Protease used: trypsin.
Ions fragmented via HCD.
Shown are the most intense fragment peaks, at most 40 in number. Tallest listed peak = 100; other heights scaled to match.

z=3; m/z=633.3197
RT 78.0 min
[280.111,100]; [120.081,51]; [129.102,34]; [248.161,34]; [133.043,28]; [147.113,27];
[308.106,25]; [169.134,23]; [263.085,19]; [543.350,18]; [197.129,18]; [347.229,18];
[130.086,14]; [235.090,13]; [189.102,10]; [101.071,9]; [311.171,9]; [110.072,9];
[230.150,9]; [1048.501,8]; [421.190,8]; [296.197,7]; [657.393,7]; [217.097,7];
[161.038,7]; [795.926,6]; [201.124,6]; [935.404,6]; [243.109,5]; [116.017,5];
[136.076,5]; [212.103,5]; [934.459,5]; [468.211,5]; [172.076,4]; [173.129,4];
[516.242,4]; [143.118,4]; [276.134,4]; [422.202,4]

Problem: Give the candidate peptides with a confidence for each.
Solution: C[Carbamidomethyl]FIC[Carbamidomethyl]RQTFQNPVVTK (confidence 99%)

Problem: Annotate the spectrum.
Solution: 147.113 y1; 248.161 y2; 347.229 y3; 543.350 y5; 657.393 y6; 795.926 y13^2; 308.106 b2; 421.190 b3; 129.102 y1-H2O; 130.086 y1-NH3; 230.150 y2-H2O; 133.043 a1; 280.111 a2; 169.134 PV-CO internal; 173.129 VT-CO internal; 197.129 PV internal; 201.124 VT internal; 212.103 NP internal; 243.109 QN internal; 276.134 FQ internal; 296.197 PVV internal; 311.171 NPV internal; 101.071 immonium Q; 120.081 immonium F

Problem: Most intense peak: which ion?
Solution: m/z 280.111 represents a2, namely the first 2 residues (CF), charge 1+, minus CO.

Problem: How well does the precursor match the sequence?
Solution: The computed m/z is 633.3186; the error is therefore +1.8 ppm.